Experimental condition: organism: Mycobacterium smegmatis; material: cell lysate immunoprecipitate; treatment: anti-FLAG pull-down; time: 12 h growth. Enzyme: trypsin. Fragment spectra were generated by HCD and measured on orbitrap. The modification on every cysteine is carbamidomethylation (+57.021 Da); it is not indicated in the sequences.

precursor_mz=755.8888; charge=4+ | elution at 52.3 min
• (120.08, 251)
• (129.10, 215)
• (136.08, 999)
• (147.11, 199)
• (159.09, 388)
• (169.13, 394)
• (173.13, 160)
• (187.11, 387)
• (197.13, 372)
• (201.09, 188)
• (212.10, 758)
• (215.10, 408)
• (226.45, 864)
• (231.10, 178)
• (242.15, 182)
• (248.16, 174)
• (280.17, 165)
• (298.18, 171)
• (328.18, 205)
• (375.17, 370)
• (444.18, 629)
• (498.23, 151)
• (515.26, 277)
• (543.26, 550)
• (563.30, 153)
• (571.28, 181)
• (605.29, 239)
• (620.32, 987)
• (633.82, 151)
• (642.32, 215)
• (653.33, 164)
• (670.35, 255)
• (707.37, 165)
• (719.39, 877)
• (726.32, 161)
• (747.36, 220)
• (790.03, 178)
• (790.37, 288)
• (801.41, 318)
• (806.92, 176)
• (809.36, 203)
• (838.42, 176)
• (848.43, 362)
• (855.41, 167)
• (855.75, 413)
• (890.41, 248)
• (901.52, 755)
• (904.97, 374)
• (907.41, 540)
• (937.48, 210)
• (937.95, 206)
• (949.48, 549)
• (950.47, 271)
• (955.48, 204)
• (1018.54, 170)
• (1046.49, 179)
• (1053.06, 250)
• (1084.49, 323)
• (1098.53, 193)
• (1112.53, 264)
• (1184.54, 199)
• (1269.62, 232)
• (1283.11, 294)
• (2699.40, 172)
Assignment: AEWGVPNYPVVPGHEIAGVVTEVGSEVTK
Reliability: good
PTMs: none | Calculated monoisotopic mass: 3019.5291 Da | Matched intensity: 39% | Stretches of unproven order: A1-E2, W3-G4, P6-V11, P12-V20, S25-V27
Fragment assignments:
ion	m/z
imm. Y	136.08
y6	620.32
y7	719.39
b4	444.18
b5	543.26
y9	949.48
imm. W	159.09
y18^2	904.97
internal PNY	375.17
y8	848.43
a5	515.26
internal PNYPVV	670.35
y1-H2O	129.10
y1	147.11
b2	201.09
internal IAG	242.15
internal PNYPV	571.28
y2	248.16
y5	563.30